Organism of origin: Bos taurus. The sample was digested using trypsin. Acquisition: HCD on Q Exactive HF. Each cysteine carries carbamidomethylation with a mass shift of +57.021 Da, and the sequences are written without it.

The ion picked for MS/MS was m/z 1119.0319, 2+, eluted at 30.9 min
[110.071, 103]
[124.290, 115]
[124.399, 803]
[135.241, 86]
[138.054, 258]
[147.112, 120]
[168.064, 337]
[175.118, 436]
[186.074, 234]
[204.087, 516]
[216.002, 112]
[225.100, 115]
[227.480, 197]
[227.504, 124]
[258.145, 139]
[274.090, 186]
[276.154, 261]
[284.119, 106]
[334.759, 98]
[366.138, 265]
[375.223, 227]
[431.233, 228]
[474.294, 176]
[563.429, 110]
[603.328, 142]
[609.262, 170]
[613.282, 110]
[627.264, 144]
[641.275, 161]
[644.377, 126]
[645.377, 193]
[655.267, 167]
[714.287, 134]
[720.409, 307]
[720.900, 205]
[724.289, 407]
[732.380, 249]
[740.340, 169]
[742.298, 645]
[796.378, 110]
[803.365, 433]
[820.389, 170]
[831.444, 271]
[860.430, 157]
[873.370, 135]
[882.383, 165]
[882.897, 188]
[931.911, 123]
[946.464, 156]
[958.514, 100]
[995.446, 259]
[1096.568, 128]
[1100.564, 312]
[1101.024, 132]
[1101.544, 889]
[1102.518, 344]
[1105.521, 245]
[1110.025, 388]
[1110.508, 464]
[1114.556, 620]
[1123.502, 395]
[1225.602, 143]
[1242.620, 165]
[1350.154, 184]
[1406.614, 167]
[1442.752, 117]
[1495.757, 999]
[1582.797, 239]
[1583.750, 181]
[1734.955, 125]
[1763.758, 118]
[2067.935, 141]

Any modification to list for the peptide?
No, none to report.

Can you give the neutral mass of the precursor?
First m/z − 1.00728, then × 2: 2236.049 Da.

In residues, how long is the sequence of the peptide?
It contains 21 residues.

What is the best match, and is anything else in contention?
ETGTEHSPGVQPADVEEVVEK
Match probability: 99%

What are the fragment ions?
110.071 → immonium H
147.112 → y1
225.100 → int HS
258.145 → y2-H2O
276.154 → y2
375.223 → y3
474.294 → y4
603.328 → y5
641.275 → int PADVEE
655.267 → b6
724.289 → b7-H2O
732.380 → y6
742.298 → b7
831.444 → y7
860.430 → y16++
873.370 → b17-H2O++
882.383 → b17++
931.911 → b18++
946.464 → y8
995.446 → b10
1096.568 → y10-H2O
1110.025 → parent-H2O++
1110.508 → parent-NH3++
1114.556 → y10
1123.502 → b11
1225.602 → y11-NH3
1242.620 → y11
1406.614 → b14
1495.757 → y14
1582.797 → y15
1763.758 → b17

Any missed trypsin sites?
No.